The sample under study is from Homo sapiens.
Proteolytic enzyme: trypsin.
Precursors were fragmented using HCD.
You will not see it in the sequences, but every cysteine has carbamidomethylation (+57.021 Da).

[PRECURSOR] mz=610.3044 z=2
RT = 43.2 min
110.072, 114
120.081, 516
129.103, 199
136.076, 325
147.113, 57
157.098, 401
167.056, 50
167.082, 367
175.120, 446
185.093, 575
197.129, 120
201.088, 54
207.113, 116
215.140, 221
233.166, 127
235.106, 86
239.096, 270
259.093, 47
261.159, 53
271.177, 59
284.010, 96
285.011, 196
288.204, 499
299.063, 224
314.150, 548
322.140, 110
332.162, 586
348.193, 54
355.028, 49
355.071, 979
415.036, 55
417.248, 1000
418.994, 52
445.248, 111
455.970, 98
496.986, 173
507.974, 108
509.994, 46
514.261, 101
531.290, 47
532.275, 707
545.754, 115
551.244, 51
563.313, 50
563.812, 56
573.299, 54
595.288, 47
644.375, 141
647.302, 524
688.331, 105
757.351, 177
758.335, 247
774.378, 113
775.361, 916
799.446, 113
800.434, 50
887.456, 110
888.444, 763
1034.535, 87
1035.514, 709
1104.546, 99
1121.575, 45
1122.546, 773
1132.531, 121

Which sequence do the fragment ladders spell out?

The precursor at m/z 610.3044 with charge 2+ has a neutral mass of 1218.594 Da.

We read the y series from the C-terminus, starting from water plus a proton (19.018):
y1 175.120: +156.102 = R
y2 288.204: +113.084 = L/I
y3 417.248: +129.044 = E
y4 532.275: +115.027 = a mass that would fit D
y5 647.302: +115.027 = D
y6 775.361: +128.059 = Q
y7 888.444: +113.083 = L/I
y8 1035.514: +147.070 = F
y9 1122.546: +87.032 = S
From the last y ion to the whole peptide (MH+): 97.06 = P

With a proton (1.007) as the starting point, the b ladder from the N-terminus reads:
b2 185.093: +184.086 = possibly P + S
b3 332.162: +147.069 = F
b4 445.248: +113.086 = L/I
b6 688.331: +243.083 = possibly D + Q, or E + N, or G + W

Partial sequence: PSFLQD<115.027>ELR. Mass does not tell L from I, so L stands for either.

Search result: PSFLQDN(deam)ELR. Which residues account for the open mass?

N(deam) weighs 115.027, for the gap of 115.027.
The whole peptide comes to 1218.588 Da, against 1218.594 measured.

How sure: 99%
Peak labels: 120.08 imm(F); 157.10 a2+; 167.08 b2-H2O+; 175.12 y1+; 185.09 b2+; 233.17 int. FL-CO; 261.16 int. FL; 271.18 y2-NH3+; 288.20 y2+; 314.15 b3-H2O+; 332.16 b3+; 348.19 int. SFL; 417.25 y3+; 445.25 b4+; 514.26 y4-H2O+; 532.28 y4+; 647.30 y5+; 688.33 b6+; 757.35 y6-H2O+; 758.34 y6-NH3+; 775.36 y6+; 888.44 y7+; 1035.51 y8+; 1104.55 y9-H2O+; 1122.55 y9+